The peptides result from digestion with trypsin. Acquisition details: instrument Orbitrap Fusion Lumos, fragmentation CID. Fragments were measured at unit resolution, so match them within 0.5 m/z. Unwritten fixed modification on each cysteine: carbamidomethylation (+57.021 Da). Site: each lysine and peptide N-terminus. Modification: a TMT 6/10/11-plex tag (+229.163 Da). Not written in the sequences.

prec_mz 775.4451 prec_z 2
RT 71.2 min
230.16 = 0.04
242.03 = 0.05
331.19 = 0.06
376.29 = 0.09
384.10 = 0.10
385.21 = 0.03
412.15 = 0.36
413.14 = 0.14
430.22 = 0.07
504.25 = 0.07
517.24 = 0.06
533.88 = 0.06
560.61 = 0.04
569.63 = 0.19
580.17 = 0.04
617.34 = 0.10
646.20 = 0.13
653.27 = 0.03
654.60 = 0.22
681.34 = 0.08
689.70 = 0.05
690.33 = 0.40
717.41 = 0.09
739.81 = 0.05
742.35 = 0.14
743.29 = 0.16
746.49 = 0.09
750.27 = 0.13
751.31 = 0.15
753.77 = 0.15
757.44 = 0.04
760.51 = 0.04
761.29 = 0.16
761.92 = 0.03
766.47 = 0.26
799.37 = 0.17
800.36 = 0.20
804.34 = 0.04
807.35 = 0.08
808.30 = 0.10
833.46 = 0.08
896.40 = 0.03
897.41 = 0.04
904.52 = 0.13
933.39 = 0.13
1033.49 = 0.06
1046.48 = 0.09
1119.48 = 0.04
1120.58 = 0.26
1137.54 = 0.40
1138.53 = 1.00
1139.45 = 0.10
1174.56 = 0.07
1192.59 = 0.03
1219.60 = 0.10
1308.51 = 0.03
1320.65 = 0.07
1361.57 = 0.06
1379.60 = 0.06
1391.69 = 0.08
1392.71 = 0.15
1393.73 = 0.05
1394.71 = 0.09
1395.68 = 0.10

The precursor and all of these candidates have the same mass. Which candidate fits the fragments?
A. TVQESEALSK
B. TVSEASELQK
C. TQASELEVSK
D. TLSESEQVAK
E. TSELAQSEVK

B fits best. Matched b and y ions by option: 7 for A, 19 for B, 8 for C, 4 for D and 4 for E.

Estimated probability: 0.99
Identified fragments: y1 376.29 | y2 504.25 | y3 617.34 | y4 746.49 | y5 833.46 | y6 904.52 | y7 1033.49 | y8 1120.58 | y9 1219.60 | b1 331.19 | b2 430.22 | b3 517.24 | b4 646.20 | b5 717.41 | b6 804.34 | b7 933.39 | b8 1046.48 | b9 1174.56 | b2-H2O 412.15 | precursor-H2O^2+ 766.47 | b2-H2O iso1 413.14